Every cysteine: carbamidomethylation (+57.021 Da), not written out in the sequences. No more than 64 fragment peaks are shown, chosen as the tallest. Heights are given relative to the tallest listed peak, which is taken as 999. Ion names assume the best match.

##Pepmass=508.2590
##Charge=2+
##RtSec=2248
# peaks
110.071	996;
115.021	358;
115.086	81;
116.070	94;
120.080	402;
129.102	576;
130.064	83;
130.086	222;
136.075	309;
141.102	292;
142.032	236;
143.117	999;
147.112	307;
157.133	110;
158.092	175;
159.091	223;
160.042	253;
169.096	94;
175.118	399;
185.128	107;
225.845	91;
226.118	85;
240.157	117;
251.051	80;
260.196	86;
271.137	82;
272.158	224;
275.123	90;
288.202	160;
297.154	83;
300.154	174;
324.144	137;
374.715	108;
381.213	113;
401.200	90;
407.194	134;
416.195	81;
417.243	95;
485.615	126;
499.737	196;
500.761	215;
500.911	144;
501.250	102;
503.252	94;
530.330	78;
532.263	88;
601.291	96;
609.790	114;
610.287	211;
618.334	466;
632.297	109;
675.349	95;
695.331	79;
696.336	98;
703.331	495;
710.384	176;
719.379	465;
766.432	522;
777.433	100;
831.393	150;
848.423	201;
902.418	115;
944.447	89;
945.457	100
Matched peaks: 175.118 (y1 +R); 503.252 (y4 +EQA); 632.297 (y5 +E); 703.331 (y6 +A); 831.393 (y7 +Q); 416.195 (y7^2); 902.418 (y8 +A); 185.128 (b2 +IA); 158.092 (y1-NH3); 407.194 (y7-H2O^2); 157.133 (a2); 499.737 (prec-NH3^2)
Leading candidate: IAQAEEQAR 99%
Monoisotopic mass: 1014.5094 Da; Explained intensity: 17%; Backbone bonds with an ion: 6 of 8; Taxon: Homo sapiens; Observed mass: 1014.503 Da; Cleavage: one end was not made by the enzyme; Order not fixed by the main ion series: E6-A8

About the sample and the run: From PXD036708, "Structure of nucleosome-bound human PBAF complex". Sample species: Homo sapiens. The sample: strain: Expi293F; material: purified recombinant PBAF complex bound to acetylated nucleosome; treatment: DSS cross-linking with ADP-BeF3. Proteins were proteolysed with trypsin. Instrument and fragmentation method: Q Exactive, HCD.